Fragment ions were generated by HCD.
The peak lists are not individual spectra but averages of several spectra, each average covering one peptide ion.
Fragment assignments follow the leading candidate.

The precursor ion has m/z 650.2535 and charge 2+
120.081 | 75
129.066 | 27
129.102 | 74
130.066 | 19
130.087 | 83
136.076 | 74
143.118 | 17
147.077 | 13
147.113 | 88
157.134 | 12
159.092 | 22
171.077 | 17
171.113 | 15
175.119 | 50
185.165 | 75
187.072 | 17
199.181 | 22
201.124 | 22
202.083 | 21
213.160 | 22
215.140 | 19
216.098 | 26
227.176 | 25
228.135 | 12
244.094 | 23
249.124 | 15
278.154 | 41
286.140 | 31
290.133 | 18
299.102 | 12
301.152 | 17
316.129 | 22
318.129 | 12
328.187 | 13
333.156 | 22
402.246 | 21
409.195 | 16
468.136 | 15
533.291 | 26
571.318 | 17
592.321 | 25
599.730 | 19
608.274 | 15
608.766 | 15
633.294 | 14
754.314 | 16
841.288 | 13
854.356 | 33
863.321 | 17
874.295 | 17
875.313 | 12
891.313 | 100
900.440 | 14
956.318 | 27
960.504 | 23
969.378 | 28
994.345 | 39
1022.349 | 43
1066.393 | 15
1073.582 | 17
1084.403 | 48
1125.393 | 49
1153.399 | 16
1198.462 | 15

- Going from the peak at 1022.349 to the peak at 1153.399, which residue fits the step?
  Taking the difference yields 131.050, in agreement with methionine (M), residue mass 131.040.

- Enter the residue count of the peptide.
  Residues: 10.

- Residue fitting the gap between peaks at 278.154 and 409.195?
  The peaks are 131.041 apart, matching methionine (M) with residue mass 131.040.

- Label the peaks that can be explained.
  120.081: immonium F, 129.102: y1-H2O+, 130.087: y1-NH3+, 147.113: y1+, 216.098: b2+, 278.154: y2+, 409.195: y3+, 599.730: y9++, 854.356: y6+, 863.321: a7+, 874.295: b7-NH3+, 875.313: b7-NH3+ isotope, 891.313: b7+, 969.378: y7+, 1022.349: b8+, 1066.393: y8-H2O+, 1084.403: y8+, 1125.393: a9+, 1153.399: b9+, 1198.462: y9+

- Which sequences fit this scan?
  1. TNDDFFEMMK plus a sodium ion in place of a proton (+21.982 Da), site not determined, 0.99

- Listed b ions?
  b2, b7, b8 and b9.

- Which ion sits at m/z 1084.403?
  The ion y8+ gives the peak at m/z 1084.403; it corresponds to the last 8 residues (DDFFEMMK), charge 1+.

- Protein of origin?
  Transcription termination factor Rho (rho, P0AG30), residues 408 to 417.